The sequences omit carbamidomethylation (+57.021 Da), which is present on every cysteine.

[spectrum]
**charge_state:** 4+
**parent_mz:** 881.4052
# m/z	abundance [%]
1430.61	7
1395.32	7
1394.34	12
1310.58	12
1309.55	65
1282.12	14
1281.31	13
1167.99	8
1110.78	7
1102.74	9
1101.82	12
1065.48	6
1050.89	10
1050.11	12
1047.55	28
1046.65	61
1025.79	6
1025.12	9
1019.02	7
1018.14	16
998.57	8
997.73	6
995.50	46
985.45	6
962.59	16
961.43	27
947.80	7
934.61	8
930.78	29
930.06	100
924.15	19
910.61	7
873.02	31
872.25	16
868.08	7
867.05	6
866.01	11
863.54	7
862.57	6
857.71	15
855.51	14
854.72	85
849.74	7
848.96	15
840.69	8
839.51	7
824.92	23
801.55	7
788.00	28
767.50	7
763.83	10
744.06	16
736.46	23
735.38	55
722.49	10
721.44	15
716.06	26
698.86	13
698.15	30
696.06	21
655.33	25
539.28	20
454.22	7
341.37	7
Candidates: {"GRDPIPVPEPEDQPTYEDPDETDHAPAPPPSR selected as M+1": 0.35, "GRDPIPVPEPEDQ(+0.98)PTYEDPDETDHAPAPPPSR": 0.30, "GR(+0.98)DPIPVPEPEDQPTYEDPDETDHAPAPPPSR": 0.20, "other": 0.15}
Precursor neutral mass: 3521.592 Da (M+1 peak)
Fragment matches, taking the likeliest candidate: 930.06 is y25(3+) | 854.72 is y23(3+) | 1046.65 is y19(2+) | 735.38 is b7 | 995.50 is y27(3+) | 698.15 is y19(3+) | 961.43 is b9 or b17(2+) | 716.06 is b13(2+) | 736.46 is b7 13C | 539.28 is b5 | 744.06 is y14(2+) | 721.44 is y7 | 1281.31 is y23(2+) | 1394.34 is y25(2+) | 866.01 is y16(2+) | 934.61 is b25(3+) | 1167.99 is y21(2+) | 1430.61 is b13 | 801.55 is y15(2+) | 1065.48 is y29(3+)

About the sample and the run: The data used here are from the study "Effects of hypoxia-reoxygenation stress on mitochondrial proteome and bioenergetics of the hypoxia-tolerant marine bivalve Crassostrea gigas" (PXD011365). Species: Magallana gigas. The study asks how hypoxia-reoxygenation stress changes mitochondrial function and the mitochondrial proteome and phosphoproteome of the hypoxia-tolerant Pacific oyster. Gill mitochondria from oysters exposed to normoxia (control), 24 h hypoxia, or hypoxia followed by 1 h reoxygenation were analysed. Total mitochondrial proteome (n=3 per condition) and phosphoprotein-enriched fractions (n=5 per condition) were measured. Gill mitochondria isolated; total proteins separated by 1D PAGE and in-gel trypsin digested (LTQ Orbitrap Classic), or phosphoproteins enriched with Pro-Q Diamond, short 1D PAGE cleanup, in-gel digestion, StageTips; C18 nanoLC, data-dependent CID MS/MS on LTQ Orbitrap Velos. Conditions of this sample: material: gill mitochondria; extract: phosphoprotein-enriched mitochondrial proteins. The proteins were cleaved with trypsin. Fragment m/z values are accurate only to about 0.5.